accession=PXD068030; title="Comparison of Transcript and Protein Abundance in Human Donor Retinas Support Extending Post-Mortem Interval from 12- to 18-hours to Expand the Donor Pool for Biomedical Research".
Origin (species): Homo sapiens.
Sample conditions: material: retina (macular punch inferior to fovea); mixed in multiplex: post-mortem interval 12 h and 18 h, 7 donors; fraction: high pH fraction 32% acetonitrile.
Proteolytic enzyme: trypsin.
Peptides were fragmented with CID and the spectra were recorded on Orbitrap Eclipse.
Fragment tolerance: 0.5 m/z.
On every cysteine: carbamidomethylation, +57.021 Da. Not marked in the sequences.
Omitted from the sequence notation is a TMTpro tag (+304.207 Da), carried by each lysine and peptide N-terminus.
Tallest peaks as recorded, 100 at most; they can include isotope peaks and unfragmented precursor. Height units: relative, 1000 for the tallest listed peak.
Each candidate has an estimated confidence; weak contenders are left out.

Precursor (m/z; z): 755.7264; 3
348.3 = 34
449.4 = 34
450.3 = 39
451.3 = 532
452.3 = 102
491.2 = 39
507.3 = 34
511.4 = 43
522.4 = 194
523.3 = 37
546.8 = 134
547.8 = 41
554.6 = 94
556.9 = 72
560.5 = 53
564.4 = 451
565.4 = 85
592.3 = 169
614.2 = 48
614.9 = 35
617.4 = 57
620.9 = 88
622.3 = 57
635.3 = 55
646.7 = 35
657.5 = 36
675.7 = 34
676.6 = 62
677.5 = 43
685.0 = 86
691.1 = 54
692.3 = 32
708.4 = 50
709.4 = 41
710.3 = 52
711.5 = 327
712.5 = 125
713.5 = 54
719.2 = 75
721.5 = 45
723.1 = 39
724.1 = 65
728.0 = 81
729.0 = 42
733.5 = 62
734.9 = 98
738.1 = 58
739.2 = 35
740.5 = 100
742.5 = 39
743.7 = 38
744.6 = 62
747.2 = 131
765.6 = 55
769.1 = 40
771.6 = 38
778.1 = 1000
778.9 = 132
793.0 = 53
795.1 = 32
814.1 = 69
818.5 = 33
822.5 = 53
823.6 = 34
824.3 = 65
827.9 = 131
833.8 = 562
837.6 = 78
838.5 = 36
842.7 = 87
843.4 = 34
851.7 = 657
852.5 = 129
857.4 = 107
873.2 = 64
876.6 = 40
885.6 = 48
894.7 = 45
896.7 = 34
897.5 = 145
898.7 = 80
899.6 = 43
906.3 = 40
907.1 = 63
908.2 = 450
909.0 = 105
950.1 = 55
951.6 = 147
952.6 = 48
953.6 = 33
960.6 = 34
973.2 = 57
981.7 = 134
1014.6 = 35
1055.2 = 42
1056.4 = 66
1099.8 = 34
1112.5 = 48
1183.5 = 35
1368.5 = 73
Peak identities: 451.3 is y1 +K, 564.4 is y2 +L, 711.5 is y3 +F, 897.5 is y4 +W, 657.5 is y8++, 721.5 is y9++ +Q, 822.5 is y11++ +SD, 491.2 is b2 +SV, 622.3 is b3 +M, 824.3 is b5 +SD, 1112.5 is b7 +QC, 1183.5 is b8 +A, 592.3 is b8++, 620.9 is b9++ +G, 1368.5 is b10 +Q, 685.0 is b10++, 778.1 is b11++ +W, 851.7 is b12++ +F, 908.2 is b13++ +L, 452.3 is y1 13C, 565.4 is y2 13C, 712.5 is y3 13C, 898.7 is y4 13C
Rank 1: SVMSDQCAGQWFLK
Match confidence: 99%
Mods: only the fixed ones
Chemical formula: C88[13C]14H159N21[15N]4O28S2
Explained intensity: 48%
Bond coverage: 11 of 13
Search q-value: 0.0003
Protein: Non-lysosomal glucosylceramidase (GBA2, Q9HCG7)
Species: Homo sapiens
Residues the ladder does not order: S1-V2, S4-D5